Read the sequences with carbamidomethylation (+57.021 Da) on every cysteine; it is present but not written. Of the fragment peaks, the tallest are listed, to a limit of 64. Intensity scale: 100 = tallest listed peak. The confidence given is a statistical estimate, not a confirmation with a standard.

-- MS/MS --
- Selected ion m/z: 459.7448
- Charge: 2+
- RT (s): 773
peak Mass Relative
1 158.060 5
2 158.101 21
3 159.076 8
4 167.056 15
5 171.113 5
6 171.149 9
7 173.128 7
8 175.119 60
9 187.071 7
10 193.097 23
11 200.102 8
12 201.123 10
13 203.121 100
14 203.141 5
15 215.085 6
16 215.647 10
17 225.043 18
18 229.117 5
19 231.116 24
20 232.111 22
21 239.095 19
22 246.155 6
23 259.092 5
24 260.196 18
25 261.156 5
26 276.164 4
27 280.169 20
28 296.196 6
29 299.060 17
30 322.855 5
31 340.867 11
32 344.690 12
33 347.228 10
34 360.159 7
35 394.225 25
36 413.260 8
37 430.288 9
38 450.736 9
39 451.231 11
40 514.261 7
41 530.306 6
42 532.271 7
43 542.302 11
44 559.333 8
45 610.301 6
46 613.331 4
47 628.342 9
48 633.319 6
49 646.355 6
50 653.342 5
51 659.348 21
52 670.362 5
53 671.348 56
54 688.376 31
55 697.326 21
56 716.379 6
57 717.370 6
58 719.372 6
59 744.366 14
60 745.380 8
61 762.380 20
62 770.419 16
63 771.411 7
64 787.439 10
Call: MVEEVRR
Conf.: 0.98
Other possibilities: -
Molecular formula: C37H67N13O12S
Matched intensity: 54%
Bond coverage: 5 of 6
Order not shown by the fragments: V5-R6
What each peak is: 175.119 = y1 | 201.123 = VE-CO internal | 203.121 = a2 | 229.117 = VE internal | 231.116 = b2 | 259.092 = EE internal | 280.169 = y4²⁺ | 344.690 = y5²⁺ | 360.159 = b3 | 394.225 = y6²⁺ | 413.260 = y3-NH3 | 430.288 = y3 | 450.736 = prec-H2O²⁺ | 451.231 = prec-NH3²⁺ | 514.261 = EEVR internal | 542.302 = y4-NH3 | 559.333 = y4 | 670.362 = y5-H2O | 671.348 = y5-NH3 | 688.376 = y5 | 716.379 = a6 | 744.366 = b6 | 770.419 = y6-NH3 | 787.439 = y6

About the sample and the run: Sample: Nicotiana benthamiana. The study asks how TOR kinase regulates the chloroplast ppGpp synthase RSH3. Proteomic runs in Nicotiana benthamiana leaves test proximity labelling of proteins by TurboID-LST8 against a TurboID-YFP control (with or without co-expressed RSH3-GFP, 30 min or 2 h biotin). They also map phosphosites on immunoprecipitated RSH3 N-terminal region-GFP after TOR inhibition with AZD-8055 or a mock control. Experimental condition: material: leaf; treatment: biotin labelling; time: 30 min; extract: streptavidin enrichment of biotinylated proteins. The protein sample was treated with trypsin for digestion. Note that the data were acquired on Q Exactive with HCD fragmentation.